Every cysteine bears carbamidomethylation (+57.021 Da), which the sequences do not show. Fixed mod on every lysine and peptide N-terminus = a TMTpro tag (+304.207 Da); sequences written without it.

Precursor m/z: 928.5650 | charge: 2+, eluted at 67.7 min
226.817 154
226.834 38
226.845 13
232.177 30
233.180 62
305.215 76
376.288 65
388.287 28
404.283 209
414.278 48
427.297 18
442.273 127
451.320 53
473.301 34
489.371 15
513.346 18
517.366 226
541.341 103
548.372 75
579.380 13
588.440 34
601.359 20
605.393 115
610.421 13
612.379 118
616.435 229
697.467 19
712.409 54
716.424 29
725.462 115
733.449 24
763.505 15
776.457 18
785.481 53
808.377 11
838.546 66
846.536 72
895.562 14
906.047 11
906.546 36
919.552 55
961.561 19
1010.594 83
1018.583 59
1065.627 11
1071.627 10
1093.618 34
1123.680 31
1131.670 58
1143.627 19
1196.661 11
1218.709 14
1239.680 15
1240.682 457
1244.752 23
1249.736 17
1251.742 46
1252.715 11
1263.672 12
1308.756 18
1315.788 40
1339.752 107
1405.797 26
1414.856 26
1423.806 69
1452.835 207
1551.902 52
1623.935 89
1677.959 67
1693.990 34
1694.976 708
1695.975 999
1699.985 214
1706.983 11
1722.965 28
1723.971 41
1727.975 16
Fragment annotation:
305.22,whole tag
414.28,a1
442.27,b1
451.32,y1
513.35,a2
541.34,b2
548.37,y2
605.39,y3
612.38,b3
697.47,a4
716.42,y4-NH3
725.46,b4
733.45,y4
838.55,b5
846.54,y5
895.56,b6
919.55,p-H2O++
961.56,y6
1010.59,b7
1018.58,y7
1123.68,b8
1131.67,y8
1244.75,y9
1251.74,b9
1308.76,b10
1315.79,y10
1414.86,y11
Peptide candidates: {"HVAILGDLQGPK": "secure"}
Modified residues: only the fixed ones | Monoisotopic mass: 1855.1177 Da | Mass error: -1.2 ppm

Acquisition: Protease for the digest: trypsin. MS used: Orbitrap Fusion Lumos.